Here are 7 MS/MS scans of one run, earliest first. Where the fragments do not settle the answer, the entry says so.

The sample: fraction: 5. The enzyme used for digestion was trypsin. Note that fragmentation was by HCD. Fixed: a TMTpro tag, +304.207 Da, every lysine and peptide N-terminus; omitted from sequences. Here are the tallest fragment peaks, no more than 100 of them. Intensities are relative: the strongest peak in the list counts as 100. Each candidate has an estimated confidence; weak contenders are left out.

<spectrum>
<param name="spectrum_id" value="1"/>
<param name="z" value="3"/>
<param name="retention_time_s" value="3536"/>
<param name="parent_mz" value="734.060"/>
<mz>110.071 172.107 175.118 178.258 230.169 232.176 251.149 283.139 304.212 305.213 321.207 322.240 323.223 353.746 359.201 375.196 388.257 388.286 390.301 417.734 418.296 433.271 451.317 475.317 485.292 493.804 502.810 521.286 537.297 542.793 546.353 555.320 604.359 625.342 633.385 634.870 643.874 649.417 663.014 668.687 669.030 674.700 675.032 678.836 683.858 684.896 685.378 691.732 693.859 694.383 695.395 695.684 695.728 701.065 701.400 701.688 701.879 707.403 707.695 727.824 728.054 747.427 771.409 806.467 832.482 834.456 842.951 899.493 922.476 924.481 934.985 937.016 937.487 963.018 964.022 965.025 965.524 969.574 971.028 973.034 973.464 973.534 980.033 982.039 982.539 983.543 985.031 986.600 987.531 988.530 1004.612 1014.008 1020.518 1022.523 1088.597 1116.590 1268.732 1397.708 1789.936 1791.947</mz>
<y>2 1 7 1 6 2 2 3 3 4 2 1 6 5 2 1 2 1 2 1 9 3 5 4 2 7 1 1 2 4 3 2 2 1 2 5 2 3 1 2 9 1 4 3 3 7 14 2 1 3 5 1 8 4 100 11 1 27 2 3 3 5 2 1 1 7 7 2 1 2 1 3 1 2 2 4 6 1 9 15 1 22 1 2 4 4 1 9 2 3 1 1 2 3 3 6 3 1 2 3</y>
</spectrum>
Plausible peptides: {"LGASNSPGQPNS(ph)VKR": "very high"}
Measured neutral mass: 2199.158 Da
Annotated peaks:
| m/z | ion |
|---|---|
| 175.118 | y1 |
| 283.139 | int. PGQ |
| 304.212 | y2²⁺ |
| 305.213 | cleaved tag |
| 353.746 | y3²⁺ |
| 388.257 | y4-H3PO4²⁺ |
| 390.301 | a1 |
| 418.296 | b1 |
| 475.317 | b2 |
| 493.804 | y6-H3PO4²⁺ |
| 542.793 | y6²⁺ |
| 546.353 | b3 |
| 633.385 | b4 |
| 634.870 | y9-H3PO4²⁺ |
| 683.858 | y9²⁺ |
| 701.400 | p-H3PO4³⁺ |
| 728.054 | p-H2O³⁺ |
| 747.427 | b5 |
| 806.467 | a6 |
| 834.456 | b6 |
| 842.951 | y14-H3PO4²⁺ |
| 986.600 | y6-H3PO4 |
| 987.531 | y5 |
| 988.530 | b8 |
| 1088.597 | a9 |
| 1116.590 | b9 |
| 1268.732 | y9-H3PO4 |

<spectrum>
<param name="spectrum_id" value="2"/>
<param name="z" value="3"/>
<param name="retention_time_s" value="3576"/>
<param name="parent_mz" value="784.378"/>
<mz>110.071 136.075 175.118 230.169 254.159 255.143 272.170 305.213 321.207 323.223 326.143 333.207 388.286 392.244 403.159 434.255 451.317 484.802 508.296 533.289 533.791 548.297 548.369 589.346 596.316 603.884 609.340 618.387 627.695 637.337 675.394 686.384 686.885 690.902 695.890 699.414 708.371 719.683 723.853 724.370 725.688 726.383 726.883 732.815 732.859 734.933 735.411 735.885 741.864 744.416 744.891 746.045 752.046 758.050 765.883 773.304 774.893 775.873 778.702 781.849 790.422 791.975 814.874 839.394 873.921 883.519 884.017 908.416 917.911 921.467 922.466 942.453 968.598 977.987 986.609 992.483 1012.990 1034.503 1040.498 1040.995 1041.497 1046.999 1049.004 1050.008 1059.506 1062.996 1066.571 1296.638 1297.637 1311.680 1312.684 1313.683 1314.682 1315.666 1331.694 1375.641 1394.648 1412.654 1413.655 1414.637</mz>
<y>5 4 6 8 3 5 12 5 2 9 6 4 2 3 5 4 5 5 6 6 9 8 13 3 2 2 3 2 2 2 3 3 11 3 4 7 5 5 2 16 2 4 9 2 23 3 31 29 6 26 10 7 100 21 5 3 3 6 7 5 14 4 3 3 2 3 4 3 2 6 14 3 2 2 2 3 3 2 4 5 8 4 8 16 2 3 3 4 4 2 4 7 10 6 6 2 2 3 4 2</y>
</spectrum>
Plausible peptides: {"EIQNGTLRES(ph)DSEHVPR": "moderate", "EIQNGT(ph)LRESDSEHVPR": "very low"}
Measured neutral mass: 2350.112 Da
Annotated peaks under the best match:
| m/z | ion |
|---|---|
| 110.071 | imm. H |
| 175.118 | y1 |
| 254.159 | y2-H2O |
| 255.143 | y2-NH3 |
| 272.170 | y2 |
| 305.213 | cleaved tag |
| 434.255 | b1 |
| 508.296 | y4 |
| 637.337 | y5 |
| 675.394 | b3 |
| 724.370 | y6 |
| 732.859 | y13-H3PO4²⁺ |
| 778.702 | p-NH3³⁺ |
| 781.849 | y13²⁺ |
| 839.394 | y7 |
| 908.416 | y8-H3PO4 |

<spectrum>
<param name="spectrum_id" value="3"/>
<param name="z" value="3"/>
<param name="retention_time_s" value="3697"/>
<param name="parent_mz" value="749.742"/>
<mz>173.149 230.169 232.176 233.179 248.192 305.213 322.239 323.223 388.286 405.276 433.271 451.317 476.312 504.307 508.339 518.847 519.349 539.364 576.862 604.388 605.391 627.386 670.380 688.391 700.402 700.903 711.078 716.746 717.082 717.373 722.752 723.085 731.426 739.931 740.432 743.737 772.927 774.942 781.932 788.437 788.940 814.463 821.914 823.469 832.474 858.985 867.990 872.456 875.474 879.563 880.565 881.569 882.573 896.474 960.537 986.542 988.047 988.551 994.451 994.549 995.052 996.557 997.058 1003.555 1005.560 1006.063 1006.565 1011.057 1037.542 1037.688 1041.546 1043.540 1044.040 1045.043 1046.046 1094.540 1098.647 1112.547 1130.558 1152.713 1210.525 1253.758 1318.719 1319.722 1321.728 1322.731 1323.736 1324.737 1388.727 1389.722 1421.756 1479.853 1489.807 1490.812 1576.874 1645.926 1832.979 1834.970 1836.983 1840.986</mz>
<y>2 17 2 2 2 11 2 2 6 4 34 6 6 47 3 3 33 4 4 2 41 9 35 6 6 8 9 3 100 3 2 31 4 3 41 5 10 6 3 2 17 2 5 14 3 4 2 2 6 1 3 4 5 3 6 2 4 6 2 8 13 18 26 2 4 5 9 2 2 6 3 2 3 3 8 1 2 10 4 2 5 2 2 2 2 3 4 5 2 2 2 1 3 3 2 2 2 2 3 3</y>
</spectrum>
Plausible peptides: {"QAPS(ph)PETDKPGK": "very high"}
Measured neutral mass: 2246.204 Da
Annotated peaks:
| m/z | ion |
|---|---|
| 305.213 | cleaved tag |
| 405.276 | a1 |
| 433.271 | b1 |
| 451.317 | y1 |
| 476.312 | a2 |
| 504.307 | b2 |
| 508.339 | y2 |
| 519.349 | y4²⁺ |
| 576.862 | y5²⁺ |
| 605.391 | y3 |
| 627.386 | y6²⁺ |
| 670.380 | b4-H3PO4 |
| 717.082 | p-H3PO4³⁺ |
| 731.426 | y8-H2O²⁺ |
| 740.432 | y8²⁺ |
| 743.737 | p-H2O³⁺ |
| 772.927 | b9-H3PO4²⁺ |
| 774.942 | y9-H3PO4²⁺ |
| 821.914 | b9²⁺ |
| 823.469 | y10-H3PO4²⁺ |
| 858.985 | y11-H3PO4²⁺ |
| 872.456 | y10²⁺ |
| 875.474 | int. PETDK |
| 896.474 | b6-H3PO4 |
| 994.451 | b6 |
| 1037.688 | y4 |
| 1112.547 | b8-H3PO4 |
| 1152.713 | y5 |
| 1210.525 | b8 |
| 1253.758 | y6 |
| 1479.853 | y8 |
| 1645.926 | y10-H3PO4 |

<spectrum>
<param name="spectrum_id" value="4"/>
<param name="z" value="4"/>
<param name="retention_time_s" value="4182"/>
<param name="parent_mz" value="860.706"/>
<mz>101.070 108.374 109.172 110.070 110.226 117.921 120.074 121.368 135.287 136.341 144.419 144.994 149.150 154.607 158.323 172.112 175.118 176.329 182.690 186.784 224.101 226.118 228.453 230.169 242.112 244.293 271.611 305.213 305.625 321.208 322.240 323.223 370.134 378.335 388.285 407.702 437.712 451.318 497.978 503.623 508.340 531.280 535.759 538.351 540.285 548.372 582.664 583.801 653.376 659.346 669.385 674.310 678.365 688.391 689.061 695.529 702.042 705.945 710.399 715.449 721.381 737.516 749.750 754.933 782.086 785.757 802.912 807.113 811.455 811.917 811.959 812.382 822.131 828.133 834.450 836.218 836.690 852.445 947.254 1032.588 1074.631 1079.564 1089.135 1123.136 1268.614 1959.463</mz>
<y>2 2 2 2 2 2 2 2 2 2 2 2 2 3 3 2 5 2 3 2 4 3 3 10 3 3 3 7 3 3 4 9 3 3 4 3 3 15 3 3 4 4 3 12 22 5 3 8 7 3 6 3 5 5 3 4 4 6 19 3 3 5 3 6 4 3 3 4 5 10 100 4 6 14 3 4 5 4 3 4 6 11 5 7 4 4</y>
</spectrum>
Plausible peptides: {"KKS(ph)GDPSAGPDAGLSPGSQGDSK": "high"}
Measured neutral mass: 3438.795 Da
Annotated peaks:
| m/z | ion |
|---|---|
| 101.070 | imm. Q |
| 224.101 | int. SPG-H2O |
| 226.118 | int. AGP |
| 242.112 | int. SPG |
| 305.213 | cleaved tag |
| 451.318 | y1 |
| 503.623 | b5³⁺ |
| 531.280 | y8-H2O²⁺ |
| 538.351 | y2 |
| 540.285 | y8²⁺ |
| 583.801 | y9²⁺ |
| 653.376 | y3 |
| 678.365 | b11³⁺ |
| 702.042 | b12³⁺ |
| 705.945 | b5-H3PO4²⁺ |
| 710.399 | y4 |
| 737.516 | b1 |
| 754.933 | b5²⁺ |
| 836.218 | p-H3PO4⁴⁺ |
| 1079.564 | y8 |

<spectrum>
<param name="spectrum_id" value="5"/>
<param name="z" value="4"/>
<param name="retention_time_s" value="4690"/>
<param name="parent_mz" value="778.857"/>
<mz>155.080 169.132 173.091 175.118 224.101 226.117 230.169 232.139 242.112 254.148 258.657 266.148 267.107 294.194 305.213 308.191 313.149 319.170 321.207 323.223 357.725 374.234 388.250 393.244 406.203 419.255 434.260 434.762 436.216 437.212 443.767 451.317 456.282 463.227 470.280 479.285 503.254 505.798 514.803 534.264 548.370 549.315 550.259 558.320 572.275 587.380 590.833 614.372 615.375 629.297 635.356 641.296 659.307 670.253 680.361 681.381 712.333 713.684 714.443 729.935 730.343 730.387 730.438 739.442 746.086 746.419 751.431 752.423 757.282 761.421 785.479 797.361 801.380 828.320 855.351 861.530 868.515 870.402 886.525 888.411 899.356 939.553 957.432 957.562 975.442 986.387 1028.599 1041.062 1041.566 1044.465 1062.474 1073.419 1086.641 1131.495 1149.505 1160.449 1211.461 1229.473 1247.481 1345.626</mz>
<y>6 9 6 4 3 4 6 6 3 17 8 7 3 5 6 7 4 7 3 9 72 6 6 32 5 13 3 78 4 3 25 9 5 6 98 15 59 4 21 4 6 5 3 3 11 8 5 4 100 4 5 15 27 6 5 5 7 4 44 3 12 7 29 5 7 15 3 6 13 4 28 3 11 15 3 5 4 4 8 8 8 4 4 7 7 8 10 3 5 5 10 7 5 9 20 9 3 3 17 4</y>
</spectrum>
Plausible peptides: {"GGPVVATAAS(ph)TAGGTSPVSSSSAASS(ph)PSSGR": "low", "GGPVVATAAST(ph)AGGTSPVSSSSAASS(ph)PSSGR": "very low", "GGPVVATAASTAGGTS(ph)PVSSSSAASS(ph)PSSGR": "very low"}
Measured neutral mass: 3111.399 Da
Annotated peaks under the best match:
| m/z | ion |
|---|---|
| 155.080 | int. GP |
| 173.091 | int. AT |
| 175.118 | y1 |
| 232.139 | y2 |
| 254.148 | int. GPV |
| 305.213 | cleaved tag |
| 319.170 | y3 |
| 406.203 | y4 |
| 419.255 | b2 |
| 503.254 | y5 |
| 572.275 | y6-H3PO4 |
| 587.380 | a4 |
| 615.375 | b4 |
| 659.307 | y7-H3PO4 |
| 670.253 | y6 |
| 714.443 | b5 |
| 730.343 | y8-H3PO4 |
| 757.282 | y7 |
| 785.479 | b6 |
| 801.380 | y9-H3PO4 |
| 828.320 | y8 |
| 868.515 | b7-H2O |
| 886.525 | b7 |
| 888.411 | y10-H3PO4 |
| 899.356 | y9 |
| 939.553 | b8-H2O |
| 957.562 | b8 |
| 975.442 | y11-H3PO4 |
| 986.387 | y10 |
| 1028.599 | b9 |
| 1062.474 | y12-H3PO4 |
| 1073.419 | y11 |
| 1149.505 | y13-H3PO4 |
| 1160.449 | y12 |
| 1229.473 | y13-H2O |
| 1247.481 | y13 |
| 1345.626 | y15-H3PO4 |

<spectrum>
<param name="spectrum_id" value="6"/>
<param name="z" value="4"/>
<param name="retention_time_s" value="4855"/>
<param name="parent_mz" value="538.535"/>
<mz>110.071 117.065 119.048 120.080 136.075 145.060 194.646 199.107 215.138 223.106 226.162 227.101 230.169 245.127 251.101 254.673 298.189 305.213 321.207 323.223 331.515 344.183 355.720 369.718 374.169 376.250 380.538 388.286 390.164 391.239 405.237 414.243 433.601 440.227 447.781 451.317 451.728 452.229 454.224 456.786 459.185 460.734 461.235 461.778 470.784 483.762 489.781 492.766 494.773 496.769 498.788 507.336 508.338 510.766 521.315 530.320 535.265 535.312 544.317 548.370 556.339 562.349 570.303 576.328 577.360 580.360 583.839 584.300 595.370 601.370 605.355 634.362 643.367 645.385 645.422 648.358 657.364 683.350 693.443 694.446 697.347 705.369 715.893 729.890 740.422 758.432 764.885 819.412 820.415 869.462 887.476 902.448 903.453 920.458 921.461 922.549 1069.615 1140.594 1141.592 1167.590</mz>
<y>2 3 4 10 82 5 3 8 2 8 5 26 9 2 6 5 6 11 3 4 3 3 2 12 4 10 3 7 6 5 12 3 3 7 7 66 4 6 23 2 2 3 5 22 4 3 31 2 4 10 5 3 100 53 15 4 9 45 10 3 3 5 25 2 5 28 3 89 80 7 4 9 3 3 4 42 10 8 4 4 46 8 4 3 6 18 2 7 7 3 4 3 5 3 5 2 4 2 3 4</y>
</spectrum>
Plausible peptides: {"RAS(ph)HALFPEYSGK": "high"}
Measured neutral mass: 2150.111 Da
Annotated peaks:
| m/z | ion |
|---|---|
| 110.071 | imm. H |
| 117.065 | int. SG-CO |
| 120.080 | imm. F |
| 136.075 | imm. Y |
| 145.060 | int. SG |
| 199.107 | int. PE-CO |
| 223.106 | int. YS-CO |
| 226.162 | y1²⁺ |
| 227.101 | int. PE |
| 245.127 | int. FP |
| 251.101 | int. YS |
| 254.673 | y2²⁺ |
| 298.189 | y3²⁺ |
| 305.213 | cleaved tag |
| 369.718 | b4-H3PO4²⁺ |
| 374.169 | int. FPE |
| 390.164 | int. PEY |
| 405.237 | b5-H3PO4²⁺ |
| 451.317 | y1 |
| 454.224 | b5²⁺ |
| 461.778 | b6-H3PO4²⁺ |
| 483.762 | y6-H2O²⁺ |
| 492.766 | y6²⁺ |
| 508.338 | y2 |
| 510.766 | b6²⁺ |
| 535.312 | b7-H3PO4²⁺ |
| 577.360 | y3-H2O |
| 583.839 | b8-H3PO4²⁺ |
| 584.300 | b7²⁺ |
| 595.370 | y3 |
| 601.370 | b3-H3PO4 |
| 648.358 | b9-H3PO4²⁺ |
| 697.347 | b9²⁺ |
| 729.890 | b10-H3PO4²⁺ |
| 740.422 | y4-H2O |
| 758.432 | y4 |
| 869.462 | y5-H2O |
| 887.476 | y5 |
| 922.549 | b6-H3PO4 |
| 1069.615 | b7-H3PO4 |
| 1167.590 | b7 |

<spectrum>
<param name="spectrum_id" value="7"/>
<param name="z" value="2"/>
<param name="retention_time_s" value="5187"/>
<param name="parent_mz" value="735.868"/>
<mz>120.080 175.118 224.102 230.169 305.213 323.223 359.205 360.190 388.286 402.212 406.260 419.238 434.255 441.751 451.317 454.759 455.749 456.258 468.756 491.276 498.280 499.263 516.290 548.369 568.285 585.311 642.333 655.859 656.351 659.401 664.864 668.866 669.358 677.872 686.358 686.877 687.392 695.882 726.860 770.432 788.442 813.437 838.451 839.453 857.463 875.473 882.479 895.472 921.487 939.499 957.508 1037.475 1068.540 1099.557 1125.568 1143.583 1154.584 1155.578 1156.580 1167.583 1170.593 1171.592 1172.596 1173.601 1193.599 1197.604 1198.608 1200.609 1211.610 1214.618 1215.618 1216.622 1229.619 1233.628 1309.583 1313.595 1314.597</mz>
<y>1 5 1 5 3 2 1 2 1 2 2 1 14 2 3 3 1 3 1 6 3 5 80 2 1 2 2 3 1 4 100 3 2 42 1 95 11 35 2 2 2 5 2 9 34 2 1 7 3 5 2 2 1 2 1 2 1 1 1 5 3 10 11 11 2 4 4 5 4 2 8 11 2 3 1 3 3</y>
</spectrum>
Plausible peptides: {"EGPVTS(ph)PPFR": "very high"}
Measured neutral mass: 1469.721 Da
Annotated peaks:
| m/z | ion |
|---|---|
| 120.080 | imm. F |
| 175.118 | y1 |
| 305.213 | cleaved tag |
| 402.212 | y3-NH3 |
| 406.260 | a1 |
| 419.238 | y3 |
| 434.255 | b1 |
| 491.276 | b2 |
| 498.280 | y4-H2O |
| 499.263 | y4-NH3 |
| 516.290 | y4 |
| 585.311 | y5-H3PO4 |
| 659.401 | a4 |
| 686.358 | y6-H3PO4 |
| 686.877 | p-H3PO4²⁺ |
| 687.392 | b4 |
| 726.860 | p-H2O²⁺ |
| 770.432 | b5-H2O |
| 788.442 | b5 |
| 857.463 | b6-H3PO4 |
| 882.479 | y8-H3PO4 |
| 939.499 | y9-H3PO4 |
| 1037.475 | y9 |